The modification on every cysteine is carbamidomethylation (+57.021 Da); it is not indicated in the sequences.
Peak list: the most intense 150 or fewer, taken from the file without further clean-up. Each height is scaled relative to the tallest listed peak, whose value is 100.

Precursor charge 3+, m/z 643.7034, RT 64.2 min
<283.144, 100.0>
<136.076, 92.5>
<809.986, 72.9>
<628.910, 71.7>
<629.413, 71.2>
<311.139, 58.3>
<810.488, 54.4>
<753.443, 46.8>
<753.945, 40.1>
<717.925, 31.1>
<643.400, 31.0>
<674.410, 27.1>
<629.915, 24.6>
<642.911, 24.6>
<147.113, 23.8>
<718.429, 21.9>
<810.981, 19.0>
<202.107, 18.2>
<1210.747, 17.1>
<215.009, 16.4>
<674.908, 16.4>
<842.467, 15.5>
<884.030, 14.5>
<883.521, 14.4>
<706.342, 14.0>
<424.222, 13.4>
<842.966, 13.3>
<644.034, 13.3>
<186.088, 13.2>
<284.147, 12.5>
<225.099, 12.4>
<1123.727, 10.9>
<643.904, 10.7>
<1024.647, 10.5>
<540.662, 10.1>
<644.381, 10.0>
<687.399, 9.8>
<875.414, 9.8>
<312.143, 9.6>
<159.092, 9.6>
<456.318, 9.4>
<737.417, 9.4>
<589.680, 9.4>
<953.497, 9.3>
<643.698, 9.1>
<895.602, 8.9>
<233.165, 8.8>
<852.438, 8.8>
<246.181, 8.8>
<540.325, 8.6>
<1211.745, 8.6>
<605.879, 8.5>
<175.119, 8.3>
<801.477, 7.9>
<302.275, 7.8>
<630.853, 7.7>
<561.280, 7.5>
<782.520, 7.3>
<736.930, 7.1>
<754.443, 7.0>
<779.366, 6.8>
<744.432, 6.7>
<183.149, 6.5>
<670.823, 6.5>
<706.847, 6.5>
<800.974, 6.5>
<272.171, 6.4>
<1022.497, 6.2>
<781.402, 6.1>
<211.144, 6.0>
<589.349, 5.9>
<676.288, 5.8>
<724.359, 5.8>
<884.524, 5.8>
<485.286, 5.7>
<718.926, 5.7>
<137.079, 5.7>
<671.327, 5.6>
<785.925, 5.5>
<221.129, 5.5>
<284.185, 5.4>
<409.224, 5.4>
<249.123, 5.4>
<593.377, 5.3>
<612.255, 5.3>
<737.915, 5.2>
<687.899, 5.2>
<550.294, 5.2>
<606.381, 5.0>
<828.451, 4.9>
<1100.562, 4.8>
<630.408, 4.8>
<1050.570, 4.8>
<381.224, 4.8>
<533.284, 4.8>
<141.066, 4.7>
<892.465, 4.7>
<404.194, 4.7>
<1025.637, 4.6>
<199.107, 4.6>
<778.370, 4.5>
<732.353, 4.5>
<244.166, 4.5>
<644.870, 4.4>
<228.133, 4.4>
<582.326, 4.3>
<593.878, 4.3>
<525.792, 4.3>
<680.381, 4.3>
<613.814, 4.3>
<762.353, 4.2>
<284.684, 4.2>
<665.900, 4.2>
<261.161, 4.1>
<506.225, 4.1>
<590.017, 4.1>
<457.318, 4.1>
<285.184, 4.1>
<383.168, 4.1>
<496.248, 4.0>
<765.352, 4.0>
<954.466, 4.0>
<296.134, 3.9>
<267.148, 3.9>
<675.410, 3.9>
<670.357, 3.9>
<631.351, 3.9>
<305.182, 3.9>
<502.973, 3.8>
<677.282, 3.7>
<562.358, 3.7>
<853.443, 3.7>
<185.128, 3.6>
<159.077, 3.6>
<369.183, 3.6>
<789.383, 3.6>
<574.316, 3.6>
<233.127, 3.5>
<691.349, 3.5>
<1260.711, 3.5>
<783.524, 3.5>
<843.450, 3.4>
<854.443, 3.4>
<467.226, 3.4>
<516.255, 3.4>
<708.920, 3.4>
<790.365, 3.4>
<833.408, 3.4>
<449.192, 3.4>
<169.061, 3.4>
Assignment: YFLASHSVELGRLPLVK [very high]
Modified residues: none; Chemical formula: C91H145N23O23; Theoretical neutral mass: 1928.0884 Da; Error: +0.0 ppm; Backbone bonds with an ion: 14 of 16
Annotated peaks:
136.076	Imm-Y
137.079	Imm-Y iso1
141.066	int(AS-H2O)
147.113	y(1)+
159.077	int(AS)
183.149	int(LP-CO)
185.128	int(LA)
211.144	int(LP)
225.099	int(SH)
233.165	int(FL-CO)
246.181	y(2)+
261.161	int(FL)
283.144	a(2)+
284.147	a(2)+ iso1
296.134	int(ASH)
311.139	b(2)+
312.143	b(2)+ iso1
383.168	int(ASHS)
424.222	b(3)+
456.318	y(4)+
457.318	y(4)+ iso1
540.325	y(15)+++
540.662	y(15)+++ iso1
562.358	y(10)++
589.349	y(16)+++
589.680	y(16)+++ iso1
590.017	y(16)+++ iso2
605.879	y(11)++
606.381	y(11)++ iso1
643.698	parent+++
644.034	parent+++ iso1
665.900	y(12)-NH3++
674.410	y(12)++
674.908	y(12)++ iso1
675.410	y(12)++ iso2
708.920	y(13)-H2O++
717.925	y(13)++
718.429	y(13)++ iso1
718.926	y(13)++ iso2
744.432	y(14)-H2O++
753.443	y(14)++
753.945	y(14)++ iso1
754.443	y(14)++ iso2
782.520	y(7)+
783.524	y(7)+ iso1
785.925	b(14)++
800.974	y(15)-H2O++
801.477	y(15)-NH3++
809.986	y(15)++
810.488	y(15)++ iso1
842.467	b(15)++
842.966	b(15)++ iso1
883.521	y(16)++
884.030	y(16)++ iso1
884.524	y(16)++ iso2
895.602	y(8)+
1024.647	y(9)+
1123.727	y(10)+
1210.747	y(11)+
1211.745	y(11)+ iso1

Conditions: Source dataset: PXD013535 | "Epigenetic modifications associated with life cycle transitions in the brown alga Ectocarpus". The sample material stems from Ectocarpus siliculosus. Conditions of this sample: strain: Ec32; material: histones from isolated nuclei; extract: acid-extracted histones, SDS-PAGE gel band, protease digest. Proteins were subjected to digestion with trypsin. Acquisition details: instrument Q Exactive HF-X, fragmentation HCD.